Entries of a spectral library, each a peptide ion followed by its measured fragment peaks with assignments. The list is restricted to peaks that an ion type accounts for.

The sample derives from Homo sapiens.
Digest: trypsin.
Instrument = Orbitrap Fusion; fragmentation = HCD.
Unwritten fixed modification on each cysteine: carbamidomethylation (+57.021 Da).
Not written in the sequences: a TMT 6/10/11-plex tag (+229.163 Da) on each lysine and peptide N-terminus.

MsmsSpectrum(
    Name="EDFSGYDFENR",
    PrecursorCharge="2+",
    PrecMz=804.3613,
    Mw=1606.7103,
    MZ=[120.080,136.075,158.092,175.118,230.170,235.107,263.102,272.135,277.118,279.096,289.161,331.216,336.120,359.211,423.148,474.238,548.240,565.271,593.314,621.309,708.339,765.361,795.846,928.424,987.411,1043.449,1134.481,1190.521,1232.471,1249.505,1319.559],
    rel_int=[0.62,0.31,0.23,0.70,1.00,0.11,0.06,0.31,0.08,0.06,0.67,0.22,0.07,0.26,0.07,0.77,0.07,0.88,0.09,0.15,0.18,0.35,0.05,0.11,0.10,0.81,0.43,0.10,0.05,0.15,0.08],
    assignment=["F immonium","Y immonium","y1-NH3+","y1+","whole tag","internal FS","internal DF","y2-NH3+","internal FE","internal YD","y2+","a1+","internal GYD","b1+","internal SGYD","b2+","y4-NH3+","y4+","a3+","b3+","b4+","b5+","p-NH3++","b6+","y8+","b7+","y9+","b8+","y10-NH3+","y10+","b9+"]
)
Confidence: 99%

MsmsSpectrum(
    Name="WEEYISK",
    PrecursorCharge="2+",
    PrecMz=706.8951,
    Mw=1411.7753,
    MZ=[136.075,230.169,376.275,416.248,463.305,545.291,674.332,739.455,837.396,868.496,950.475,997.533],
    rel_int=[0.62,1.00,0.20,0.07,0.17,0.11,0.17,0.08,0.18,0.07,0.09,0.10],
    assignment=["Y immonium","whole tag","y1+","b1+","y2+","b2+","b3+","y4+","b4+","y5+","b5+","y6+"]
)
Confidence: 99%

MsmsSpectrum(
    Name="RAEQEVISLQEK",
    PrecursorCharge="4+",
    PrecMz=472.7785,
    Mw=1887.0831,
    MZ=[230.170,244.161,293.684,308.187,357.709,376.275,422.230,487.308,505.319,528.305,562.816,571.818,616.348,633.378,843.463,942.524],
    rel_int=[0.86,0.08,0.06,0.10,0.07,1.00,0.96,0.13,0.50,0.39,0.56,0.34,0.28,0.20,0.17,0.15],
    assignment=["whole tag","y2-H2O++","b3++","y3-H2O++","b4++","y1+","b5++","y2-H2O+","y2+","b7++","b8-H2O++","b8++","y3-NH3+","y3+","b5+","b6+"]
)
Confidence: 99%

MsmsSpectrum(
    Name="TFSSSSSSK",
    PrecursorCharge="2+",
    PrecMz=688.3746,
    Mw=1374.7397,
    MZ=[230.169,303.222,331.216,376.274,450.291,463.308,478.284,550.336,565.319,619.358,637.370,652.348,679.369,724.400,739.381,811.433,826.415,898.466,913.454,1000.471,1001.470,1045.533],
    rel_int=[1.00,0.08,0.19,0.26,0.06,0.07,0.09,0.06,0.07,0.03,0.08,0.05,0.09,0.07,0.06,0.10,0.04,0.12,0.04,0.04,0.04,0.13],
    assignment=["whole tag","a1+","b1+","y1+","a2+","y2+","b2+","y3+","b3+","y4-H2O+","y4+","b4+","p-H2O++","y5+","b5+","y6+","b6+","y7+","b7+","b8+","b8+ isotope","y8+"]
)
Confidence: 99%

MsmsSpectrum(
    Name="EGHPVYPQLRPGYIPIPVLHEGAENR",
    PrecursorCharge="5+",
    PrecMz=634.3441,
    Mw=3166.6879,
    MZ=[136.075,169.133,175.118,183.149,197.128,211.143,230.170,251.149,267.108,277.149,289.161,325.675,359.210,375.210,406.679,416.233,456.740,525.297,546.260,553.291,561.285,575.306,613.003,675.300,812.356,862.459,919.000,1024.074,1121.568],
    rel_int=[0.35,0.79,0.13,0.16,0.54,0.09,0.24,0.08,0.09,0.20,0.18,0.14,0.12,0.27,0.26,0.30,0.13,0.38,0.45,1.00,0.21,0.20,0.27,0.51,0.47,0.18,0.32,0.16,0.50],
    assignment=["Y immonium","internal PV-CO","y1+","internal IP-CO","internal PV","internal IP","whole tag","internal LH","internal HE","b3++","y2+","b4++","b1+","b5++","y7++","b2+","b6++","a3+","y5+","b3+","y10++","b13+++","b14+++","y6+","y7+","b13++","b14++","b16++","y10+"]
)
Confidence: 99%